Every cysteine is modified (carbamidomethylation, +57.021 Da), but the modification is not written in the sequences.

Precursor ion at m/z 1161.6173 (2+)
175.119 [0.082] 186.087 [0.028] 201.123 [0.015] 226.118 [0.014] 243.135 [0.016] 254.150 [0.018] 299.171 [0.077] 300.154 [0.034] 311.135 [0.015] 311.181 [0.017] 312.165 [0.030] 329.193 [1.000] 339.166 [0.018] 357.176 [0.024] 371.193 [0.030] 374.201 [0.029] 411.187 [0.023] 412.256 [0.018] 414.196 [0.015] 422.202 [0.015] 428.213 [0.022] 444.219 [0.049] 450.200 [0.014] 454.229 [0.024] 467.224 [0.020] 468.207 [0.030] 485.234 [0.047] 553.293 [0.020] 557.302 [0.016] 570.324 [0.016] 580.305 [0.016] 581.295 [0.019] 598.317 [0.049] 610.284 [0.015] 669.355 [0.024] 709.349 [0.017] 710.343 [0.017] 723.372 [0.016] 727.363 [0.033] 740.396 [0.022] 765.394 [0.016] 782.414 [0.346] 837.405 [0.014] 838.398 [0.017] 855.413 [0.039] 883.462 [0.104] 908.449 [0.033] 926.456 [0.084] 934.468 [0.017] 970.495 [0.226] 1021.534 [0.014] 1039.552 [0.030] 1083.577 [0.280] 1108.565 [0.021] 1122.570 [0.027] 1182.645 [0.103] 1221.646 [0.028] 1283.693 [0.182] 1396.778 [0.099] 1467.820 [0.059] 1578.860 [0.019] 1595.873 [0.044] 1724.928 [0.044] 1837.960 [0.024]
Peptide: ADLGQLEQALTVLSTPQLDPGR
Reliability: high, 99%
Mods: none; Molecular formula: C100H168N28O35; Error: -1.1 ppm; Bonds covered: 17 of 21; Measured neutral mass: 2321.220 Da
Matched peaks: 175.119 [y1] | 186.087 [int GQ] | 201.123 [int TV] | 226.118 [int PQ] | 243.135 [int LE] | 299.171 [int LGQ] | 300.154 [b3] | 311.181 [y3-H2O] | 312.165 [y3-NH3] | 329.193 [y3] | 339.166 [b4-H2O] | 357.176 [b4] | 371.193 [int QLE] | 412.256 [int LGQL] | 414.196 [int DLGQ] | 428.213 [int GQLE] | 444.219 [y4] | 454.229 [int PQLD] | 467.224 [b5-H2O] | 468.207 [b5-NH3] | 485.234 [b5] | 557.302 [y5] | 570.324 [a6] | 580.305 [b6-H2O] | 581.295 [b6-NH3] | 598.317 [b6] | 709.349 [b7-H2O] | 727.363 [b7] | 765.394 [y7-NH3] | 782.414 [y7] | 837.405 [b8-H2O] | 838.398 [b8-NH3] | 855.413 [b8] | 883.462 [y8] | 908.449 [b9-H2O] | 926.456 [b9] | 970.495 [y9] | 1021.534 [b10-H2O] | 1083.577 [y10] | 1122.570 [b11-H2O] | 1182.645 [y11] | 1221.646 [b12-H2O] | 1283.693 [y12] | 1396.778 [y13] | 1467.820 [y14] | 1578.860 [y15-NH3] | 1595.873 [y15] | 1724.928 [y16]

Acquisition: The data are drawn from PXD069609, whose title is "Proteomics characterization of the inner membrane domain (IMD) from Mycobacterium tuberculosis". The specimen is from Mycobacterium tuberculosis TBR27. Membrane fractions pelleted, SDS-PAGE short run, in-gel trypsin digestion; nanoLC on C18 column, 150 min gradient, Q Exactive DDA, HCD. Recorded for this sample: material: inner membrane domain fraction; medium: Middlebrook 7H9 with OADC. Digestion enzyme: trypsin. Acquisition was done on Q Exactive.